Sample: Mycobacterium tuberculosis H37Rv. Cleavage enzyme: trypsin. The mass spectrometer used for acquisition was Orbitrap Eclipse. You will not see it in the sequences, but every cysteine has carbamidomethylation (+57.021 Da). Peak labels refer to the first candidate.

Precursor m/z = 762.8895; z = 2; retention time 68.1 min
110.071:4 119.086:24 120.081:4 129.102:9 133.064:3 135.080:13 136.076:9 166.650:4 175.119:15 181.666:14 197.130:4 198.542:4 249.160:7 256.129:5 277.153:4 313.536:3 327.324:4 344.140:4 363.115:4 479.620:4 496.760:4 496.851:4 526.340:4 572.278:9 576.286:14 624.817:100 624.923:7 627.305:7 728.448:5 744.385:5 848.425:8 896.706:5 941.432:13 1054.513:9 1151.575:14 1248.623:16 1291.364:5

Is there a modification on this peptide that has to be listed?
No, nothing to report.

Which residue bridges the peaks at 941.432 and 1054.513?
The two peaks differ by 113.081; this matches leucine or isoleucine (L/I), residue mass 113.084.

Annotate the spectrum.
136.076 -> Imm-Y, 175.119 -> y1, 249.160 -> a2, 277.153 -> b2, 576.286 -> y10(2+), 624.817 -> y11(2+), 627.305 -> y5, 941.432 -> y8, 1054.513 -> y9, 1151.575 -> y10, 1248.623 -> y11

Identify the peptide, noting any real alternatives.
YLPPLGEQPEPER [0.99]

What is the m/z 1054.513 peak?
Ion: y9. m/z: 1054.513. Corresponds to the last 9 residues (LGEQPEPER), charge 1+.

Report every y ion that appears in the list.
y1, y5, y8, y9, y10 and y11.